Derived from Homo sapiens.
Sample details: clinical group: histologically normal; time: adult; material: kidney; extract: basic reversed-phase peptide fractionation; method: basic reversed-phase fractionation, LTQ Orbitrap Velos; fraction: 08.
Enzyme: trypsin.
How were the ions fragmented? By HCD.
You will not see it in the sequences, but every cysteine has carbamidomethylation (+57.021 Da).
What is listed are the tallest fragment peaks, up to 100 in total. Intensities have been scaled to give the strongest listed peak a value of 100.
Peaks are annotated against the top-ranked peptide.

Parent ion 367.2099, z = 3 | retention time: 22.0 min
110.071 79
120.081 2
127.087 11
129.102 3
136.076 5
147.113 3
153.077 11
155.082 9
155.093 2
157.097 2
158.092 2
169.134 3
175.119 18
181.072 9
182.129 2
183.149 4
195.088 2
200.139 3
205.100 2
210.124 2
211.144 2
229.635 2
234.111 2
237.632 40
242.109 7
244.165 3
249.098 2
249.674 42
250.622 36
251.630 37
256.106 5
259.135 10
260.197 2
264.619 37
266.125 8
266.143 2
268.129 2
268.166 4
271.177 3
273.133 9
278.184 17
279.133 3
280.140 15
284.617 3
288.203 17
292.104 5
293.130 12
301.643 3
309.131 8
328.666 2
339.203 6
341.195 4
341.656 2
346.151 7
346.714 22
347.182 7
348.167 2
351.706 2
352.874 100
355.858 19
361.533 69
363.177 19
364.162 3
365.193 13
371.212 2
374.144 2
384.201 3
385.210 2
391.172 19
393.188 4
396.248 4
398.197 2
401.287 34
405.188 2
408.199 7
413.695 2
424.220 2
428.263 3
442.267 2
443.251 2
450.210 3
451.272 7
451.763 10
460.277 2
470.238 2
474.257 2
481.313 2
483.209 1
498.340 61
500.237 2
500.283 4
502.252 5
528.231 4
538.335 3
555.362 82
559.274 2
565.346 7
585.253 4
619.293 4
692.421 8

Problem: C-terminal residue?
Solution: Arginine [R].

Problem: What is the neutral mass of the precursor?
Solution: 1098.608 Da, i.e. (m/z − 1.00728) × 3.

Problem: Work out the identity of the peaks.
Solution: y1 = 175.119; y2 = 288.203; y3 = 401.287; y4 = 498.340; y4++ = 249.674; y5 = 555.362; y5++ = 278.184; y6 = 692.421; y6++ = 346.714; y7++ = 396.248; y8++ = 460.277; b1 = 181.072; b2 = 309.131; b3 = 408.199; b4++ = 273.133; b5++ = 301.643; y1-NH3 = 158.092; y2-NH3 = 271.177; y4-NH3 = 481.313; y5-NH3 = 538.335; y8-NH3++ = 451.763; b2-NH3 = 292.104; b3-NH3 = 391.172; b4-NH3 = 528.231; b4-NH3++ = 264.619; b5-NH3 = 585.253; b5-NH3++ = 293.130; b6-NH3++ = 341.656; b7-NH3++ = 398.197; a1 = 153.077; parent-NH3+++ = 361.533; internal GP-CO = 127.087; internal GP = 155.082; internal PL-CO = 183.149; internal HG = 195.088; internal PL = 211.144; internal GPL = 268.166; internal QVH = 365.193; immonium H = 110.071

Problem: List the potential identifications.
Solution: [Carbamyl]-HQVHGPLLR
Probability: 0.99

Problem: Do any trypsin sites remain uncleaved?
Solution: Zero.

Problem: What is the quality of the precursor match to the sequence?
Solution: Theoretical m/z 367.2088; mass error +2.9 ppm.

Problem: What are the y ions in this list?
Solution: y1, y2, y3, y4, y5, y6, y7 and y8.